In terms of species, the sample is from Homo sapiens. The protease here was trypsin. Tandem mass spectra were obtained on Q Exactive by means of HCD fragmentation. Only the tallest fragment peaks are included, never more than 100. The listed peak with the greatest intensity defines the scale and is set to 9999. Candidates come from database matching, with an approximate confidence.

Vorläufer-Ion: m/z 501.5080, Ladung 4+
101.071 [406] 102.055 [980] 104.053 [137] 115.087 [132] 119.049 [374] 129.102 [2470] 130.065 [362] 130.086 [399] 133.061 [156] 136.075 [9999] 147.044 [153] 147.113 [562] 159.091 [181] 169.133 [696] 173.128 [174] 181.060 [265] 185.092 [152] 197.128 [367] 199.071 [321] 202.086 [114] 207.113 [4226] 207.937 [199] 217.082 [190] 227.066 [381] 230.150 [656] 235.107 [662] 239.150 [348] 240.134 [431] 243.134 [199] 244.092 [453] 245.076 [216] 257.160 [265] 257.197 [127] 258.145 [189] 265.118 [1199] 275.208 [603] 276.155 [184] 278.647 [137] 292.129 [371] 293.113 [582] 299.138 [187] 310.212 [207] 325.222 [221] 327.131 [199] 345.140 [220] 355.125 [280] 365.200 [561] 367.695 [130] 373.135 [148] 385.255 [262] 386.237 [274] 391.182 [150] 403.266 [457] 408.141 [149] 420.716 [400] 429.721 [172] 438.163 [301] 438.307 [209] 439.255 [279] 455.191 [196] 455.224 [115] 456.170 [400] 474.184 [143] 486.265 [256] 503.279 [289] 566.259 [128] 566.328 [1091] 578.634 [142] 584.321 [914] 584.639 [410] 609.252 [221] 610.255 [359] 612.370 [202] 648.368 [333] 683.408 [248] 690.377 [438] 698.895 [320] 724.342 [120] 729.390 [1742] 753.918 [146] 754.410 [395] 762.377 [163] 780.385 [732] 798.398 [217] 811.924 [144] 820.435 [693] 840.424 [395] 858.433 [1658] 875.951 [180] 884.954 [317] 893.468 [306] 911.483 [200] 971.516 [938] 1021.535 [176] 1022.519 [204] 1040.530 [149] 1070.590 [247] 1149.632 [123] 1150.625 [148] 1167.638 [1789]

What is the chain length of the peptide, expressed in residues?
16 residues in total.

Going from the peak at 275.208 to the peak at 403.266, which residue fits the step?
The interval measures 128.058 and matches glutamine (Q), residue mass 128.059.

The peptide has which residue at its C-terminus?
Lysine (K).

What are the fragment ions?
136.08 immonium Y, 207.11 a2, 129.10 y1-H2O, 1167.64 y9, 729.39 y5, 858.43 y6, 265.12 int YE-CO, 566.33 y4, 102.06 immonium E, 971.52 y7, 584.32 y9^2, 169.13 int PV-CO, 820.44 y13^2, 235.11 b2, 230.15 int TK, 275.21 y2, 293.11 int YE, 147.11 y1, 365.20 y5^2, 403.27 y3, 244.09 int DQ, 690.38 y11-NH3^2, 101.07 immonium Q, 420.72 y6-H2O^2, 130.09 y1-NH3, 754.41 y12-NH3^2, 840.42 y6-H2O, 227.07 int ED-H2O, 292.13 int YQ, 197.13 int PV, 648.37 y10^2, 698.90 y11^2, 884.95 y14^2, 355.13 int EDQ-H2O, 439.26 int PVLE, 386.24 y3-NH3, 257.16 int QK, 385.26 y3-H2O, 486.27 y7^2, 1070.59 y8, 325.22 int KPV, 345.14 int DQT, 245.08 int ED, 438.31 int KPVL, 310.21 int PVL, 243.13 int LE, 327.13 int YY, 455.19 int YYQ, 217.08 int ED-CO, 299.14 int YY-CO, 875.95 y14-H2O^2, 429.72 y6^2, 408.14 int YED, 373.14 int EDQ, 753.92 y12-H2O^2, 811.92 y13-NH3^2, 474.18 int EDQT, 257.20 y2-H2O, 1149.63 y9-H2O

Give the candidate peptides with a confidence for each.
1. AYEDQTKPVLEYYQKK: near certain